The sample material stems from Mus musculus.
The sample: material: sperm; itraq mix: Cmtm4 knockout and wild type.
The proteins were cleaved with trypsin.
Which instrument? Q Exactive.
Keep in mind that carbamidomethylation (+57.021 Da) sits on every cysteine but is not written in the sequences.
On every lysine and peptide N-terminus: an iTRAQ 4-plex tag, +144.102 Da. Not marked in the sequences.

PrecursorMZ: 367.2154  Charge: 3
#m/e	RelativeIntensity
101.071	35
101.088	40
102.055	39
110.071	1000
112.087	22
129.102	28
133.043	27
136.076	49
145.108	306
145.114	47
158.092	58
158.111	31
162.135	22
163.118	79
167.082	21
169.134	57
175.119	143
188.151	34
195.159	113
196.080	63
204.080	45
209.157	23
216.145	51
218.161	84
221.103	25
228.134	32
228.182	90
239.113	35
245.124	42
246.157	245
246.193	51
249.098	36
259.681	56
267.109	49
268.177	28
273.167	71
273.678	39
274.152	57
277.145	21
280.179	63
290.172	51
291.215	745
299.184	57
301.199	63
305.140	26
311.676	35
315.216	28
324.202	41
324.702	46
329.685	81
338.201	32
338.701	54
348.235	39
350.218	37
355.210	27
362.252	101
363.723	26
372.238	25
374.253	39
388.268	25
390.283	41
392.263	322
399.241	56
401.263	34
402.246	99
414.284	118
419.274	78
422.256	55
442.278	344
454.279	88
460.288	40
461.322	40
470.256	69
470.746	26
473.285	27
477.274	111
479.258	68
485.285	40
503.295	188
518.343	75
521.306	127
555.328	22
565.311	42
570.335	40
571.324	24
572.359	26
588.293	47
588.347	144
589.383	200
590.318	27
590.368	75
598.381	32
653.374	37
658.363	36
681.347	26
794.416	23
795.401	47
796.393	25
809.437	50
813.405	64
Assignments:
102.055 immonium E
110.071 immonium H
145.108 tag ion
218.161 a1
239.113 internal-HE-CO
246.157 b1
249.098 internal-HE-H2O
267.109 internal-HE
290.172 b4 2+
291.215 y1
315.216 a2
329.685 y4 2+
374.253 y2-H2O
392.263 y2
414.284 a3
442.278 b3
503.295 y3-H2O
521.306 y3
658.363 y4
First choice: TPVHETK [99%]
PTMs: only the fixed ones
Elemental formula: C43[13C]6H82N12[15N]2O14
Error: -3.0 ppm
Matched intensity: 49%
Bonds covered: 5 of 6
Source protein: Cilia and flagella associated protein 92 (Cfap92, A0A571BDQ7)
Position in protein: 454-460
Measured neutral mass: 1098.624 Da